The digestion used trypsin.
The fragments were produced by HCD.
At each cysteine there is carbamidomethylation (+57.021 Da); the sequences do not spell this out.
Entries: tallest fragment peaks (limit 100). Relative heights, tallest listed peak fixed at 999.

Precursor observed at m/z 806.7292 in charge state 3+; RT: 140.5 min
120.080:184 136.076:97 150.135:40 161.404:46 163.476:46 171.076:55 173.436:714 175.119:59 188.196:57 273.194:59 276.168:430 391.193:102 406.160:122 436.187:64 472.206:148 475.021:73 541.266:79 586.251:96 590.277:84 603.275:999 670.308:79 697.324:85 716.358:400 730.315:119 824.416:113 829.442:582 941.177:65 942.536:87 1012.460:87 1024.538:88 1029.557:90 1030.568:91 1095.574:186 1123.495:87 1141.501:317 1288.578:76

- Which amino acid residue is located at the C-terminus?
  That is arginine (R).

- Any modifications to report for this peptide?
  No, none.

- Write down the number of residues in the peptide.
  It contains 22 residues.

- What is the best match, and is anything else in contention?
  TSGPEPQSLDEFTSLLIPDDTR
Probability correct: 99%
Also possible: none in contention

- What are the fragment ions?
  * 120.080 = F immonium
* 171.076 = b_2-H2O
* 175.119 = y_1
* 276.168 = y_2
* 391.193 = y_3
* 472.206 = b_5
* 541.266 = PQSLD internal
* 586.251 = y_5-NH3
* 603.275 = y_5
* 670.308 = PQSLDE internal
* 697.324 = b_7
* 716.358 = y_6
* 829.442 = y_7
* 942.536 = y_8
* 1012.460 = b_10
* 1029.557 = y_9
* 1030.568 = y_9 M+1
* 1123.495 = b_11-H2O
* 1141.501 = b_11
* 1288.578 = b_12